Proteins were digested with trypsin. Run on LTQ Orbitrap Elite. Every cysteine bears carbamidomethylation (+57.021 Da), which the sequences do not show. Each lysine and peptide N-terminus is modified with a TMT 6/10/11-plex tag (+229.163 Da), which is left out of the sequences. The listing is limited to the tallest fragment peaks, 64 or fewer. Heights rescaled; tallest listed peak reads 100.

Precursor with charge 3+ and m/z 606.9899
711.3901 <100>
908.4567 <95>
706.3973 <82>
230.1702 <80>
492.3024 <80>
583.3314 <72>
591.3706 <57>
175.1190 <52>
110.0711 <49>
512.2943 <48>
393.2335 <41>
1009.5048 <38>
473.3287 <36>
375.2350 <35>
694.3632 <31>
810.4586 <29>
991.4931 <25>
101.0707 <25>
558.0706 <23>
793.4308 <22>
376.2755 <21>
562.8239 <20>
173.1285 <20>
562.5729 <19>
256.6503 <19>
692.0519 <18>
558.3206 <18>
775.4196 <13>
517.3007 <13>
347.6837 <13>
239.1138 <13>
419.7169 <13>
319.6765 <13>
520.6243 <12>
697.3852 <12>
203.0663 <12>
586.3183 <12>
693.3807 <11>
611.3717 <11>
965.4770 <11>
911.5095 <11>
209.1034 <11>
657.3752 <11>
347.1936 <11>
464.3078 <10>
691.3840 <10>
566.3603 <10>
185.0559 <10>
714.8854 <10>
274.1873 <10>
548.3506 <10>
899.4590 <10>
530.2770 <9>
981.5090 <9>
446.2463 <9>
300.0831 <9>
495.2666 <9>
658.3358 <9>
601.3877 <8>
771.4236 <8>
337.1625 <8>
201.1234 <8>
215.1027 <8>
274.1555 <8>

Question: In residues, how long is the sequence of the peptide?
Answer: Peptide length = 14 residues.

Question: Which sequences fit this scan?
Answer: YVVDSDTVQAHTVR, 99%

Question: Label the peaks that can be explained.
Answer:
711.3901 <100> y6
908.4567 <95> b6
706.3973 <82> b4
230.1702 <80> tag ion
492.3024 <80> b2
583.3314 <72> y5
591.3706 <57> b3
175.1190 <52> y1
110.0711 <49> immonium H
512.2943 <48> y4
393.2335 <41> b1
1009.5048 <38> b7
473.3287 <36> unassigned
375.2350 <35> y3
694.3632 <31> y6-NH3
810.4586 <29> y7
991.4931 <25> b7-H2O
101.0707 <25> immonium Q
558.0706 <23> unassigned
793.4308 <22> b5
376.2755 <21> unassigned
562.8239 <20> unassigned
173.1285 <20> int TV-CO
562.5729 <19> unassigned
256.6503 <19> y4 2+
692.0519 <18> unassigned
558.3206 <18> unassigned
775.4196 <13> b5-H2O
517.3007 <13> unassigned
347.6837 <13> y6-NH3 2+
239.1138 <13> int HT
419.7169 <13> unassigned
319.6765 <13> unassigned
520.6243 <12> unassigned
697.3852 <12> unassigned
203.0663 <12> int DS
586.3183 <12> unassigned
693.3807 <11> y6-H2O
611.3717 <11> unassigned
965.4770 <11> unassigned
911.5095 <11> y8
209.1034 <11> int AH
657.3752 <11> unassigned
347.1936 <11> y6-H2O 2+
464.3078 <10> a2
691.3840 <10> unassigned
566.3603 <10> unassigned
185.0559 <10> int DS-H2O
714.8854 <10> unassigned
274.1873 <10> y2
548.3506 <10> unassigned
899.4590 <10> unassigned
530.2770 <9> unassigned
981.5090 <9> a7
446.2463 <9> unassigned
300.0831 <9> unassigned
495.2666 <9> y4-NH3
658.3358 <9> unassigned
601.3877 <8> unassigned
771.4236 <8> unassigned
337.1625 <8> int QAH
201.1234 <8> int TV
215.1027 <8> int VD
274.1555 <8> unassigned

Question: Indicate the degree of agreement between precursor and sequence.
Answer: The theoretical m/z is 606.9898, which gives an error of +0.2 ppm.

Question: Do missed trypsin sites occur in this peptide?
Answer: No site was missed.